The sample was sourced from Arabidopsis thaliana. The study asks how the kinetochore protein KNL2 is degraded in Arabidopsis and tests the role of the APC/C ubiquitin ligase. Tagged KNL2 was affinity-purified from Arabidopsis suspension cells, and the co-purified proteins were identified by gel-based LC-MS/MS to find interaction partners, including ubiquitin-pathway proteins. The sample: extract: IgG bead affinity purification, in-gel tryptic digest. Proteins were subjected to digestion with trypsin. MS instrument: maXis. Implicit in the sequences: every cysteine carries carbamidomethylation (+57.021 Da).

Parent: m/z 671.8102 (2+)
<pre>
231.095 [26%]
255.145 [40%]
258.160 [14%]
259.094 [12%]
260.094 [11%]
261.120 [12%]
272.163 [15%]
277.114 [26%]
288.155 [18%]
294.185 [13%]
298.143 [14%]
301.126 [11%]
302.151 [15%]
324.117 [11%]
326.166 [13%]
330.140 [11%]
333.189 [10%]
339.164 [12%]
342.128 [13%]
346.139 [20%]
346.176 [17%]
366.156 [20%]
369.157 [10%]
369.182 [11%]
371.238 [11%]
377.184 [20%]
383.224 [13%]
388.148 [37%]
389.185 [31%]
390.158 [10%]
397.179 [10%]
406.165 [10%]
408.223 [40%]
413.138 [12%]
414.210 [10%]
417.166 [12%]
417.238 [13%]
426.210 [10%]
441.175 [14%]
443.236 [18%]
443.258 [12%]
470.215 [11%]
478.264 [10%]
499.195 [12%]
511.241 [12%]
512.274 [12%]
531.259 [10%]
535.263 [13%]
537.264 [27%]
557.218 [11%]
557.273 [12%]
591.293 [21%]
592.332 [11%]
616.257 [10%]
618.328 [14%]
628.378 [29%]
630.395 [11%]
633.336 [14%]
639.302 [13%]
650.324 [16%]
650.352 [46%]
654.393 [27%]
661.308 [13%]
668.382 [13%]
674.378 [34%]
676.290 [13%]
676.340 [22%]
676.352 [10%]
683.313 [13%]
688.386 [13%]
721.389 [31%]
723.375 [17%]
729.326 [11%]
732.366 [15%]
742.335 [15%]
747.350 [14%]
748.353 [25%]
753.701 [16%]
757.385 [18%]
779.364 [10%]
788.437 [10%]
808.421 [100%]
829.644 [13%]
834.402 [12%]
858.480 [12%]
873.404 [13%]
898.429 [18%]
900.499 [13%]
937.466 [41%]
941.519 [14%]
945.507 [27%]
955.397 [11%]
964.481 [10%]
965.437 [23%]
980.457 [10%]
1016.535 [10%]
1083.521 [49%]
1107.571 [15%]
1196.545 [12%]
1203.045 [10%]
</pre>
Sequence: EEFESALENFK, probability 99%
Mods: none | Formula: C60H87N13O22 | Calculated mass: 1341.6089 Da | Precursor mass error: -2.2 ppm | Matched intensity: 25% | Bonds covered: 8 of 10 | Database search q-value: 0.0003 | Observed mass: 1341.606 Da | Residues whose order the peaks leave open: F10-K11
Explained peaks: 231.095 = a2; 259.094 = b2; 272.163 = int(SAL); 294.185 = y2; 388.148 = b3-H2O; 406.165 = b3; 408.223 = y3; 537.264 = y4; 633.336 = y5-NH3; 650.352 = y5; 721.389 = y6; 808.421 = y7; 937.466 = y8; 1196.545 = y10-NH3